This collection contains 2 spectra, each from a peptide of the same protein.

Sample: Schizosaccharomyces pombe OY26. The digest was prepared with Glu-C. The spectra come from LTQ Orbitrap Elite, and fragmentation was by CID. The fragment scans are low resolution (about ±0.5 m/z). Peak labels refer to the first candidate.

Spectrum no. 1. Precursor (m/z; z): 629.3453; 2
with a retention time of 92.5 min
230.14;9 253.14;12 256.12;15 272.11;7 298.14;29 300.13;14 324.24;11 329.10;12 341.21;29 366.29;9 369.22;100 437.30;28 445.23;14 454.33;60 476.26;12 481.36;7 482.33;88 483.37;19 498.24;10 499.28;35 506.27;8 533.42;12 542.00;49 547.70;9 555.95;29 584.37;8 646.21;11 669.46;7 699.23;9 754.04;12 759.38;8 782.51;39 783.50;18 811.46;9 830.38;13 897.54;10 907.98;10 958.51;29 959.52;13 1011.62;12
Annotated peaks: y4 476.26, y6 +GL 646.21, y7 +L 759.38, y8 +A 830.38, y9 +K 958.51, b2 +LW 300.13, b4 +KA 499.28, b6 +LG 669.46, b7 +L 782.51, b8 +D 897.54, b9 +N 1011.62, b9^2 506.27, b10^2 +V 555.95, b4-H2O 481.36, b4-NH3 482.33, a2 272.11, a5 584.37, b4-NH3 iso1 483.37, b7 iso1 783.50, y9 iso1 959.52
Ranking: {"LWKALGLDNVE": "near certain, 99%"}

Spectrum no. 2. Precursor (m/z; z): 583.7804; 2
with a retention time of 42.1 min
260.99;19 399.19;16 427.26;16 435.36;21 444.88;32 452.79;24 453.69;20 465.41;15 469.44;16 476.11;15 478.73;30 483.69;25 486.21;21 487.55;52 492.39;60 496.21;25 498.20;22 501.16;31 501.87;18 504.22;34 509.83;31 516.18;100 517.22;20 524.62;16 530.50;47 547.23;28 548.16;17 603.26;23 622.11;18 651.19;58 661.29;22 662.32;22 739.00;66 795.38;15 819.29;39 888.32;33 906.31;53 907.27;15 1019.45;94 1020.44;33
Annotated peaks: y2 +LE 260.99, y6 651.19, b5 516.18, b6 +S 603.26, b8 +SE 819.29, b9 +S 906.31, b10 +L 1019.45, b4-H2O 399.19, b5-H2O 498.20, b9-H2O 888.32, b5 iso1 517.22, b9 iso1 907.27, b10 iso1 1020.44
Ranking: {"KNSSVSSESLE": "near certain, 99%"}

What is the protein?
Sulfite reductase [NADPH] subunit beta (sir1, Q1K9C2).

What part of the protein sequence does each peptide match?
KNSSVSSESLE (465-475), LWKALGLDNVE (875-885).

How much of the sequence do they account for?
Together they cover 22 out of 1473 residues (1%).